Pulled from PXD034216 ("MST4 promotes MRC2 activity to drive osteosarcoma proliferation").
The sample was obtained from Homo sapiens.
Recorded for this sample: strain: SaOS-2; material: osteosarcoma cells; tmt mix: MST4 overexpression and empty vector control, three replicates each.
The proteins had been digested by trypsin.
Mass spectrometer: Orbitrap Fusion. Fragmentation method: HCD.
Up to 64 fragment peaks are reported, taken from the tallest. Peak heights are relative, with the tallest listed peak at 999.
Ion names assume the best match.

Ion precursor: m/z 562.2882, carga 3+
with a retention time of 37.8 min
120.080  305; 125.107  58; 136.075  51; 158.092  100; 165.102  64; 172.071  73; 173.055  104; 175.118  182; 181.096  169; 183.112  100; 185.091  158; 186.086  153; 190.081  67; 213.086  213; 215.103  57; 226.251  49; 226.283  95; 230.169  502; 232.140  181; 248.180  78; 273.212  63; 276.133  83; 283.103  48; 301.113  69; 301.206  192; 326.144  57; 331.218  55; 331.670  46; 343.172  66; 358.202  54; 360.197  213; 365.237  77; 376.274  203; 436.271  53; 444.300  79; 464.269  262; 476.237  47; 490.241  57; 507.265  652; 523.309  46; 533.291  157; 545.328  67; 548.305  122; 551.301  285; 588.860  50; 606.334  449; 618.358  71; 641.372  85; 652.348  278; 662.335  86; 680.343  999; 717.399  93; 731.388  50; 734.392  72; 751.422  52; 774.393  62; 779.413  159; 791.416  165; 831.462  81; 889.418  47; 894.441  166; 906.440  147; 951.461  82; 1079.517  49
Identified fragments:
m/z 175.12: y1
m/z 232.14: y2
m/z 360.20: y3
m/z 507.27: y4
m/z 606.33: y5
m/z 734.39: y6
m/z 791.42: y7
m/z 906.44: y8
m/z 301.21: b1
m/z 464.27: b2
m/z 551.30: b3
m/z 680.34: b4
m/z 779.41: b5
m/z 894.44: b6
m/z 951.46: b7
m/z 1079.52: b8
m/z 158.09: y1-NH3
m/z 343.17: y3-NH3
m/z 490.24: y4-NH3
m/z 774.39: y7-NH3
m/z 889.42: y8-NH3
m/z 533.29: b3-H2O
m/z 662.34: b4-H2O
m/z 273.21: a1
m/z 436.27: a2
m/z 523.31: a3
m/z 652.35: a4
m/z 751.42: a5
m/z 173.06: DG internal
m/z 186.09: GQ internal
m/z 215.10: VD internal
m/z 276.13: FQ internal
m/z 301.11: DGQ internal
m/z 120.08: Imm-F
m/z 136.08: Imm-Y
m/z 230.17: intact tag
Best hit: (tmt)-AYSEVDGQVFQGR (99%)
Mods: a TMT 6/10/11-plex tag on the N-terminus; Chemical formula: C71[13C]4H114N19[15N]O24; Theoretical neutral mass: 1683.8419 Da; Error: +0.5 ppm; Backbone bonds with an ion: 12 of 12; Protein: Probable RNA-binding protein 19 (RBM19, Q9Y4C8); Neutral mass: 1683.843 Da